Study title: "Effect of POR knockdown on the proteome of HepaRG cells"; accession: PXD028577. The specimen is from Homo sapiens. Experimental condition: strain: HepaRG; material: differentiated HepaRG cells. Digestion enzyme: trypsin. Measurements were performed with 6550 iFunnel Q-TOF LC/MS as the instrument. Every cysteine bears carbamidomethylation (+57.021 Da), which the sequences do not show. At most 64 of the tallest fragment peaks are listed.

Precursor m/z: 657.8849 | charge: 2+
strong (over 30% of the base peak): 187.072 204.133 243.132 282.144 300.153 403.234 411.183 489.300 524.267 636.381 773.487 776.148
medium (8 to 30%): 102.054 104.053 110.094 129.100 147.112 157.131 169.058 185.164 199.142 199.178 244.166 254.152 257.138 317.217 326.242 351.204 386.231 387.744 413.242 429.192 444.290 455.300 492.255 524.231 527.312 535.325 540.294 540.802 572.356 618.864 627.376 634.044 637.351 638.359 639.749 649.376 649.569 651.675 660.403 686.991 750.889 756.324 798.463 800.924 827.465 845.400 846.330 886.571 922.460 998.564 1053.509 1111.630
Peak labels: {"147.112": "y1 +K", "773.487": "y7", "886.571": "y8 +I", "300.153": "b3 +LDA", "429.192": "b4 +E", "129.100": "y1-H2O", "535.325": "y10-NH3^2", "282.144": "b3-H2O", "411.183": "b4-H2O", "524.267": "b5-H2O", "649.376": "precursor-NH3^2", "102.054": "Imm-E"}
Match: LDAEIVAAEKKK
P(correct): 0.90
Molecular formula: C58H103N15O19
Theoretical neutral mass: 1313.7555 Da
Error: -0.2 ppm
Explained intensity: 23%
Bonds covered: 4 of 11
Protein's organism: Homo sapiens
Stretches of unproven order: L1-A3, V6-K11